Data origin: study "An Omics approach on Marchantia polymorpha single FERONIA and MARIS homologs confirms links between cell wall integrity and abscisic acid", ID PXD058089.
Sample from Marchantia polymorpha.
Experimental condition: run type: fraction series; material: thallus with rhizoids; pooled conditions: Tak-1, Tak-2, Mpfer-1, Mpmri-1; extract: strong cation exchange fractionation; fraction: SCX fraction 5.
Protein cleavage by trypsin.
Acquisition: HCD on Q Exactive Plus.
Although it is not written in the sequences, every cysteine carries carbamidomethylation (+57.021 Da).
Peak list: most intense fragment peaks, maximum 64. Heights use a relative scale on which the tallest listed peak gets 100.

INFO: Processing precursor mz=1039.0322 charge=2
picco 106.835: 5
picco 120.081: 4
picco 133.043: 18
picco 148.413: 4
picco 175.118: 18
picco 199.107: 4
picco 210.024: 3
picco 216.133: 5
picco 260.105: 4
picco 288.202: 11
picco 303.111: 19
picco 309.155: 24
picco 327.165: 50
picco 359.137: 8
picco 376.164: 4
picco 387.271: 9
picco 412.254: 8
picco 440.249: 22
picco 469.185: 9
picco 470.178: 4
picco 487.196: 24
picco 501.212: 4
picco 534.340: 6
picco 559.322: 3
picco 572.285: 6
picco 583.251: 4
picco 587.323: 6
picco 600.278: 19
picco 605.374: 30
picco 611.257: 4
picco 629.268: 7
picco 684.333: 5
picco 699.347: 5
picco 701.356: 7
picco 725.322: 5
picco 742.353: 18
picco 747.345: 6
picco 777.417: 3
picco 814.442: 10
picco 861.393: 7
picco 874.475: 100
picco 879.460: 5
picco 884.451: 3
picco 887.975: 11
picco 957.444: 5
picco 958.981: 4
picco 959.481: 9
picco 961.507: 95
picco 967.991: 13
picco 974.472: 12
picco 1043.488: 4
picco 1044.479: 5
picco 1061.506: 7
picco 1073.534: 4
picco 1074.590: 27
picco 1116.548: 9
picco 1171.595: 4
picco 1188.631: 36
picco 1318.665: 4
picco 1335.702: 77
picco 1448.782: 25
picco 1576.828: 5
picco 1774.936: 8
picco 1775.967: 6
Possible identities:
  (+43.01)-VCPTQIFNLSPGDAFVIR (favoured)
Observed mass: 2076.050 Da
Fragment annotation:
120.08	imm. F
133.04	imm. C(cam)
175.12	y1
199.11	internal PT
288.20	y2
303.11	b2
309.16	internal PTQ-H2O
327.17	internal PTQ
359.14	internal CPT
387.27	y3
440.25	internal PTQI
487.20	internal CPTQ
501.21	b4
534.34	y4
605.37	y5
611.26	b5-H2O
629.27	b5
701.36	internal PTQIFN
725.32	b6-NH3
742.35	b6
777.42	y7
874.48	y8
879.46	y16-NH3++
887.98	y16++
958.98	y17-H2O++
959.48	y17-NH3++
961.51	y9
967.99	y17++
1074.59	y10
1116.55	b9
1188.63	y11
1318.67	y12-NH3
1335.70	y12
1448.78	y13
1774.94	y16